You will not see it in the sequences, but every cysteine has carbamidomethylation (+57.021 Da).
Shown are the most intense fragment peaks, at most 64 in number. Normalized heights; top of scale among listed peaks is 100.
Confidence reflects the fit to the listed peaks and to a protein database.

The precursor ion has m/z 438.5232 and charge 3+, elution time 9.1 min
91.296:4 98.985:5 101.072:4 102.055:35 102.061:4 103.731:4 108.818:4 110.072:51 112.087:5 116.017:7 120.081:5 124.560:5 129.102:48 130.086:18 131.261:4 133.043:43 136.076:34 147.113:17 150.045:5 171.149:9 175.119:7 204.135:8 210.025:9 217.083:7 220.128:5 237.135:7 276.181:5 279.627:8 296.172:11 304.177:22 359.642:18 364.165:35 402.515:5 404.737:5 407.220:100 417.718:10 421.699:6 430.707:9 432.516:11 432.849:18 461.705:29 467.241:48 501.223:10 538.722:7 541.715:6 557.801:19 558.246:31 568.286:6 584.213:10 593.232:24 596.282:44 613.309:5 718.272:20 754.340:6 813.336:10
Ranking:
- RFYECGHCGK: 99%
Formula: C55H80N18O16S2
Theoretical neutral mass: 1312.5441 Da
Precursor mass error: +2.8 ppm
Bond coverage: 8 of 9
Protein: Zinc finger protein 707 (ZNF707, Q96C28)
Position in protein: 342-351
Species: Homo sapiens
Neutral mass: 1312.548 Da
Order taken from the database: R1-F2
Labelled peaks: 147.11 is y1 +K, 204.14 is y2 +G, 364.17 is y3 +C, 501.22 is y4 +H, 558.25 is y5 +G, 279.63 is y5++, 718.27 is y6 +C, 359.64 is y6++, 304.18 is b2 +RF, 467.24 is b3 +Y, 596.28 is b4 +E, 813.34 is b6 +CG, 129.10 is y1-H2O, 130.09 is y1-NH3, 276.18 is a2, 568.29 is a4, 432.52 is prec-H2O+++, 432.85 is prec-NH3+++, 102.06 is imm(E), 110.07 is imm(H), 112.09 is imm(R-NH3), 120.08 is imm(F), 133.04 is imm(C(cam)), 136.08 is imm(Y)

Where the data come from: The material is from Homo sapiens. The sample: strain: U2OS; extract: His10-SUMO-2 conjugate purification (denaturing). Proteolysis: trypsin. Fragmentation used: HCD.